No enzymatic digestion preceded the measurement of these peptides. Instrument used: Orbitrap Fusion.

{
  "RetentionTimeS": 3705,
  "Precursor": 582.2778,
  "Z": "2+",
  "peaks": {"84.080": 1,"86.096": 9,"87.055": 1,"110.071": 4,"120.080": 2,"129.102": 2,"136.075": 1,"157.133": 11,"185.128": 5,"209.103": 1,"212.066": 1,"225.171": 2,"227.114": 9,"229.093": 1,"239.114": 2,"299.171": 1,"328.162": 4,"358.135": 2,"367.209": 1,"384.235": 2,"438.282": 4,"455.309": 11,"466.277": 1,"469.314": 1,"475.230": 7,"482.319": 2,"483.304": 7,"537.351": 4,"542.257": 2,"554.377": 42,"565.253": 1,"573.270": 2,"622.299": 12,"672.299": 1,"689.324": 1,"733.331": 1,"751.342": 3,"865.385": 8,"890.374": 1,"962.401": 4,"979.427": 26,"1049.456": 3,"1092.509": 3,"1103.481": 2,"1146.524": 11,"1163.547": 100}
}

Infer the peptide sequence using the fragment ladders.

From precursor m/z 582.2778 and charge 2+, the neutral mass comes to 1162.541 Da.

Start at 19.018 (water plus a proton) and follow the y series from the C-terminus:
y2 227.114: +208.096 = a gap that could be A + H
y3 328.162: +101.048 = T
y4 475.230: +147.068 = F
y5 622.299: +147.069 = F
y6 751.342: +129.043 = E
y7 865.385: +114.043 = N
y8 979.427: +114.042 = N
y9 1092.509: +113.082 = L/I
MH+ minus the last y ion: 71.04 = A

b ions read from the N-terminal end; the starting point is a proton (1.007):
b2 185.128: +184.121 = a gap that could be A + L/I
b3 299.171: +114.043 = N
b5 542.257: +243.086 = a gap that could be D + Q, or E + N, or G + W
b6 689.324: +147.067 = F

These singly charged ions give only part of the sequence: ALNNEFFT<208.096>. I and L are not distinguished.

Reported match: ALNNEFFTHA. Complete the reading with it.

HA accounts for the 208.096 gap (calc. 208.096).
The peptide's calculated mass is 1162.541 Da.

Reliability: high, 99%
Fragment assignments:
ion	m/z
parent	1163.547
y8	979.427
y5	622.299
a2	157.133
L/I immonium	86.096
y2	227.114
y7	865.385
y4	475.230
b2	185.128
H immonium	110.071
y3	328.162
y8-NH3	962.401
y6	751.342
y9	1092.509
b5	542.257
parent-H2O(2+)	573.270
F immonium	120.080
NNE internal	358.135
b3	299.171
y2-H2O	209.103
N immonium	87.055
b6	689.324
y6-H2O	733.331
b6-NH3	672.299